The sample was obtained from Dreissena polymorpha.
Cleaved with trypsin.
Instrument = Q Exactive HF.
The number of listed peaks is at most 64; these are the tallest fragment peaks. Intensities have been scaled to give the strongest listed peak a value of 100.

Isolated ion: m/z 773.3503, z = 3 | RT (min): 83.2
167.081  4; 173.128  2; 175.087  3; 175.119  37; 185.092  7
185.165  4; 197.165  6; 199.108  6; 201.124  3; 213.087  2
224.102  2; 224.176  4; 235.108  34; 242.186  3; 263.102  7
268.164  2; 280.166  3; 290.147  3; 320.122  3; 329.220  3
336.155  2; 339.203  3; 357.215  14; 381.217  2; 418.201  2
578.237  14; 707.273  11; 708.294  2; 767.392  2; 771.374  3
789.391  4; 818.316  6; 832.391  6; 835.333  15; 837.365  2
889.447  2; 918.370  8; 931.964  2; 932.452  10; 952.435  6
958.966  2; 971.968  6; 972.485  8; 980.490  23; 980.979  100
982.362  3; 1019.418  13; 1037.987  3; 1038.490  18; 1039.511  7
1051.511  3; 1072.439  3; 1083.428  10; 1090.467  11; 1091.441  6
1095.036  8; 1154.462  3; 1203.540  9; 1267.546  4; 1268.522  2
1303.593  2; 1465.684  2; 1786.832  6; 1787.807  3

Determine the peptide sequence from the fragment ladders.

In neutral form, the 3+ precursor at m/z 773.3503 has a mass of 2317.029 Da.

Reading the y ions from the C-terminus, with water plus a proton (19.018) as the start:
y1 175.119: +156.101 = R
y2 290.147: +115.028 = D
y3 418.201: +128.054 = Q
y4 578.237: +160.036 = C(+57.02)
y5 707.273: +129.036 = E
y6 835.333: +128.060 = Q
y7 982.362: +147.029 = M(+15.99)
y8 1083.428: +101.066 = T
y9 1154.462: +71.034 = A
y10 1267.546: +113.084 = L/I
What is left from the last y ion to MH+: 1050.49 = an unread stretch

b series, N-terminal residue first, counted from a proton (1.007):
b2 263.102: +262.095 = tentatively D + F, or M + M, order unknown
b3 320.122: +57.020 = G
b 789.391: +469.269 = an unread stretch
b 952.435: +163.044 = Y
b 1051.511: +99.076 = V

Combined: (262.095 Da)G(469.269 Da)YVLATM(+15.99)QEC(+57.02)QDR. These steps give only the mass of each gap. L = Leu or Ile.

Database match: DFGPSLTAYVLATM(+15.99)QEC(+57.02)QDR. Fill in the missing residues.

DF accounts for the 262.095 gap (calc. 262.095).
PSLTA accounts for the 469.269 gap (calc. 469.254).
Total: 2317.035 Da calculated, 2317.029 Da from the precursor.

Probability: 0.99
Fragment annotation:
175.119  y1
235.108  a2
263.102  b2
290.147  y2
320.122  b3
336.155  internal TAY
418.201  y3
578.237  y4
707.273  y5
771.374  b8-H2O
789.391  b8
818.316  y6-NH3
835.333  y6
918.370  y7-CH4SO
952.435  b9
982.362  y7
1019.418  y8-CH4SO
1051.511  b10
1083.428  y8
1154.462  y9
1203.540  y10-CH4SO
1267.546  y10
1465.684  b14-H2O